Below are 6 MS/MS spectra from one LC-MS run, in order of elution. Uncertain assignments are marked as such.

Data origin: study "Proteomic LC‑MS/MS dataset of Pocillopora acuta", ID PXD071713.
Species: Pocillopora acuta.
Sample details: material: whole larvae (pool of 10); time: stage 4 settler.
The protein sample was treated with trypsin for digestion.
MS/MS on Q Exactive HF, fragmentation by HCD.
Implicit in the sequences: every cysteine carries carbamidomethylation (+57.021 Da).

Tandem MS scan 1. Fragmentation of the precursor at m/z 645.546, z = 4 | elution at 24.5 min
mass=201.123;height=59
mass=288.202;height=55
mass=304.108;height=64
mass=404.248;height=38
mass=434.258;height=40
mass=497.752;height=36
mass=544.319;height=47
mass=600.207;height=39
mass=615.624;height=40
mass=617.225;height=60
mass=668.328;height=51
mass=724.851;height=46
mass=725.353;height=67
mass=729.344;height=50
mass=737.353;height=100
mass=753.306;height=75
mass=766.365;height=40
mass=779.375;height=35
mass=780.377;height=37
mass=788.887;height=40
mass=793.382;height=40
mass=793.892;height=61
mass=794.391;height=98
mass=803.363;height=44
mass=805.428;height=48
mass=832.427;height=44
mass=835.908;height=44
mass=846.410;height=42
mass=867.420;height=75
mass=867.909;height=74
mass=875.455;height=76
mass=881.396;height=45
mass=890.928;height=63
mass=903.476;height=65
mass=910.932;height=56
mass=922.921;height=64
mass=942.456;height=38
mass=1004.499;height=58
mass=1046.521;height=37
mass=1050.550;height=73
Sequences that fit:
1) AVCDNGVQM(ox)IDNGHFAADEIKEK via the M+2 peak (low, 45%)
2) AVCDN(deam)GVQM(ox)IDNGHFAADEIKEK via the M+1 peak (very low, 30%)
3) AVCDNGVQM(ox)IDN(deam)GHFAADEIKEK via the M+1 peak (very low, 10%)
4) AVCDNGVQ(deam)M(ox)IDNGHFAADEIKEK via the M+1 peak (very low, 5%)
A deamidated peptide is hard to tell from a heavier isotope of the unmodified one.
Precursor neutral mass: 2578.155 Da (M+2 peak)
Marked peaks for the first candidate: y3 404.248, b6-NH3 600.207, b6 617.225, y13++ 737.353, y14++ 793.892, y14++ M+1 794.391, y7 832.427, y15++ 867.420, y8 903.476, y16-NH3++ 922.921, y9 1050.550

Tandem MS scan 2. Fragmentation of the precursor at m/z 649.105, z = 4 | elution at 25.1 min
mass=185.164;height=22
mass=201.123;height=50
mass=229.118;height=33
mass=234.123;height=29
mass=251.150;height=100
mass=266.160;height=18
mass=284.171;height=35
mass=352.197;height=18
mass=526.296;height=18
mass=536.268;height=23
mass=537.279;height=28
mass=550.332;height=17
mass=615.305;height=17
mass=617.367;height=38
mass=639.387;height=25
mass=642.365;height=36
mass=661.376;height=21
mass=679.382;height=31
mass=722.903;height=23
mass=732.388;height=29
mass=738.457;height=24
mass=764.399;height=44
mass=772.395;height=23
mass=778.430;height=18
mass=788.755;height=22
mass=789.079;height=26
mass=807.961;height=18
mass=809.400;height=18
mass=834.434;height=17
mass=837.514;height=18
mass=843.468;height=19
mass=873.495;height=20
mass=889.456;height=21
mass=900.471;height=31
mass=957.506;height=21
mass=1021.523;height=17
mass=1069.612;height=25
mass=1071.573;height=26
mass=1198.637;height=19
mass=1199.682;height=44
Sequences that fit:
1) IHTVVELDENNKPHQVVILEHK via the M+2 peak (high, 98%)
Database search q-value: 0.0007
Precursor neutral mass: 2592.391 Da (M+2 peak)
Marked peaks: TV internal 201.123, VE internal 229.118, b2 251.150, y2-H2O 266.160, y2 284.171, b3 352.197, y4 526.296, b5 550.332, y5 639.387, b6-H2O 661.376, b6 679.382, y6 738.457, y13++ 778.430, y14-NH3++ 834.434, y7 837.514, y15++ 900.471, y17++ 1021.523, y10 1199.682

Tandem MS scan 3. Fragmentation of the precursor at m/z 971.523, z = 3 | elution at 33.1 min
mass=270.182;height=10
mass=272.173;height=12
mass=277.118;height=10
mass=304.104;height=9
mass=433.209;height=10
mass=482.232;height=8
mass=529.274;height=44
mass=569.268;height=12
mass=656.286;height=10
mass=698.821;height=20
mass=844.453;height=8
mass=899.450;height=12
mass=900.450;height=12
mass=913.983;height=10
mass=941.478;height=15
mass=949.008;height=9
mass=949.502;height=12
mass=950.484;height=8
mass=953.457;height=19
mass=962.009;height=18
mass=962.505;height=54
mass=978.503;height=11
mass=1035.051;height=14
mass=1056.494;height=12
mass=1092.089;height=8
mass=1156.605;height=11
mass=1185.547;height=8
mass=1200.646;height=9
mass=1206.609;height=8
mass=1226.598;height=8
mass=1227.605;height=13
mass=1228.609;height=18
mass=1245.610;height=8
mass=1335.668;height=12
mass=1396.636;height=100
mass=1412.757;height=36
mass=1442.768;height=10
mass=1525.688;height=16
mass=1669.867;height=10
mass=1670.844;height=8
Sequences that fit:
1) IKEETEIIEGEVVEIQIDRPASGTGAK via the M+1 peak (fairly high, 90%)
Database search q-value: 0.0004
Precursor neutral mass: 2911.547 Da (M+1 peak)
Marked peaks: y9 844.453, y18++ 913.983, y10-H2O 941.478, y19++ 978.503, y20++ 1035.051, y12 1200.646, y25++ 1335.668, y14 1442.768

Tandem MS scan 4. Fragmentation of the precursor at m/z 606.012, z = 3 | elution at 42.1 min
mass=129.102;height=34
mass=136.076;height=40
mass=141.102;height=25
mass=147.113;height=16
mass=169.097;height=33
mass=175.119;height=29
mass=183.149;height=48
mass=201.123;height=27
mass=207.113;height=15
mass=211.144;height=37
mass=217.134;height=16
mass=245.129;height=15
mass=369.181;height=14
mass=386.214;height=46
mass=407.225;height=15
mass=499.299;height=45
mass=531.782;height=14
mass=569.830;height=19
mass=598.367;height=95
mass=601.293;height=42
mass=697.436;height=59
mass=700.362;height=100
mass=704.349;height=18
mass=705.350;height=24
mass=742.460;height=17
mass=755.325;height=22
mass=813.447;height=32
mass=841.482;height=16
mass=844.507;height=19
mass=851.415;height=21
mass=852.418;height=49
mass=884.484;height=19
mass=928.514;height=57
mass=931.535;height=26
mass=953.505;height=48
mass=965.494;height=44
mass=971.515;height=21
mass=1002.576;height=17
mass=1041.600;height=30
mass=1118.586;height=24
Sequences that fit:
1) RITDDVIASFVVLPNR via the M+1 peak (high, 99%)
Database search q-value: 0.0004
Precursor neutral mass: 1815.014 Da (M+1 peak)
Marked peaks: y1 175.119, LP-CO internal 183.149, LP internal 211.144, y3 386.214, b7++ 407.225, y4 499.299, y5 598.367, b5 601.293, y6 697.436, b6 700.362, b7 813.447, y7 844.507, b8 884.484, y8 931.535, b9-H2O 953.505, b9 971.515, y9 1002.576, b10 1118.586

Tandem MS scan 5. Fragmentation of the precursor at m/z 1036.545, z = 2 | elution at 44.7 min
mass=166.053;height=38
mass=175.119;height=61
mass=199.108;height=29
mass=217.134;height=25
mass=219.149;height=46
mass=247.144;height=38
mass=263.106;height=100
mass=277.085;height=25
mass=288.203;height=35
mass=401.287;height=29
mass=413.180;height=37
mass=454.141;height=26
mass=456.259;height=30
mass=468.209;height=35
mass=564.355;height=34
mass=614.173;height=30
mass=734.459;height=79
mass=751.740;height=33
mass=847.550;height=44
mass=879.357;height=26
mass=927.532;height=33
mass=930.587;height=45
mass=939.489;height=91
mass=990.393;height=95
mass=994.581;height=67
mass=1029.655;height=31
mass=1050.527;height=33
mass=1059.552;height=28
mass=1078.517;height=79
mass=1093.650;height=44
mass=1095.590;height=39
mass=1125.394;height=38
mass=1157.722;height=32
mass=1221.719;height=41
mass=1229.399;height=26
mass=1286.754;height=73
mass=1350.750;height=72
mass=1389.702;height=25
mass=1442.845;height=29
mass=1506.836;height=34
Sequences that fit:
1) VFSSGSGVEQVM(ox)LGLYIIR via the M+1 peak (high, 99%)
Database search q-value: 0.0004
Precursor neutral mass: 2071.075 Da (M+1 peak)
Marked peaks: y1 175.119, a2 219.149, b2 247.144, y2 288.203, y3 401.287, y4 564.355, y6 734.459, y7 847.550, y8-CH4SO 930.587, y8 994.581, y9-CH4SO 1029.655, y9 1093.650, y10 1221.719, y11-CH4SO 1286.754, y11 1350.750, y13-CH4SO 1442.845, y13 1506.836

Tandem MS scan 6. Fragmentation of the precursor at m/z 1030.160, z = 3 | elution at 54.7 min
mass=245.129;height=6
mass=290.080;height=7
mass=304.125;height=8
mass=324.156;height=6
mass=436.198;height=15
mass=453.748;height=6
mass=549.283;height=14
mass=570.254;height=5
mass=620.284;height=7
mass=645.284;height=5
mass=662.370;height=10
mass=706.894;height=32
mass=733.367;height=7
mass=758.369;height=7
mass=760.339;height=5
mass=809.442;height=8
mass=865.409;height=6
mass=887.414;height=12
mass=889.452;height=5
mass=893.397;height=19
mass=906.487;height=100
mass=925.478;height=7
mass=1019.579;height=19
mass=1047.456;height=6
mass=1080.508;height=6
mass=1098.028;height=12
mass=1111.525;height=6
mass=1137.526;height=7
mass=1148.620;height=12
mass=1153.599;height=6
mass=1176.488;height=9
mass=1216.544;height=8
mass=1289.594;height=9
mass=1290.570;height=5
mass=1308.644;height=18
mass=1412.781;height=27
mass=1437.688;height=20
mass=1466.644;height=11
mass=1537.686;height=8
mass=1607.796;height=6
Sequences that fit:
1) IGAFACLCPPEYTGIECELPFLLCTR via the M+1 peak (high, 99%)
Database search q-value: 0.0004
Precursor neutral mass: 3087.458 Da (M+1 peak)
Marked peaks: PF internal 245.129, EC internal 290.080, PPE internal 324.156, y3 436.198, y7++ 453.748, y4 549.283, b6 620.284, y5 662.370, b7 733.367, y6 809.442, a8 865.409, y7-NH3 889.452, b8 893.397, y7 906.487, y8 1019.579, y18++ 1098.028, y9 1148.620, b11 1216.544, y10 1308.644, y11 1437.688, b14 1537.686, y13 1607.796